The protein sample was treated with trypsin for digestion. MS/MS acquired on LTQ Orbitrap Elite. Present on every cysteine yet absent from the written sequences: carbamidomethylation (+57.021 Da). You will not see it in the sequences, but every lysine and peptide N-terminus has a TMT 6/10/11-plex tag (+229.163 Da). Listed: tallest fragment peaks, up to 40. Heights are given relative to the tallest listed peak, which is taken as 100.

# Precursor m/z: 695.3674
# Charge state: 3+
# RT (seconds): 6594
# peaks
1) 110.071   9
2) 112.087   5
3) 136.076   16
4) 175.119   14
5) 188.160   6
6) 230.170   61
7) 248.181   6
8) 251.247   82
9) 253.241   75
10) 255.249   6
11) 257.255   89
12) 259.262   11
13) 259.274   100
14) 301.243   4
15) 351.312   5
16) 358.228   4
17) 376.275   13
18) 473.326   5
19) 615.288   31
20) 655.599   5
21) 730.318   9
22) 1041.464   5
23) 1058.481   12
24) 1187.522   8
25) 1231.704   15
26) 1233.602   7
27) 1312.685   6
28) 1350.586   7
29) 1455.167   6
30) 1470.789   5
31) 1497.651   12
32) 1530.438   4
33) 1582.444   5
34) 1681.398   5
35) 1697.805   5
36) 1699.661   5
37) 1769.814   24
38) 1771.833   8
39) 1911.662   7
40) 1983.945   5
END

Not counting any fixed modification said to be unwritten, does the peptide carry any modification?
None to report.

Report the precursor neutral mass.
The expression (m/z − 1.00728) × 3 evaluates to 2083.080 Da.

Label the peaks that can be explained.
m/z 112.087: imm. R-NH3
m/z 136.076: imm. Y
m/z 175.119: y1
m/z 230.170: tag ion
m/z 615.288: y4
m/z 1041.464: y8-NH3
m/z 1058.481: y8
m/z 1187.522: y9
m/z 1350.586: y10
m/z 1497.651: y11

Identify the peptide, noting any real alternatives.
KFYESQIDYYNR
Match probability: 99%

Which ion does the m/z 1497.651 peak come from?
m/z: 1497.651 | Ion: y11 | Description: the last 11 residues (FYESQIDYYNR), charge 1+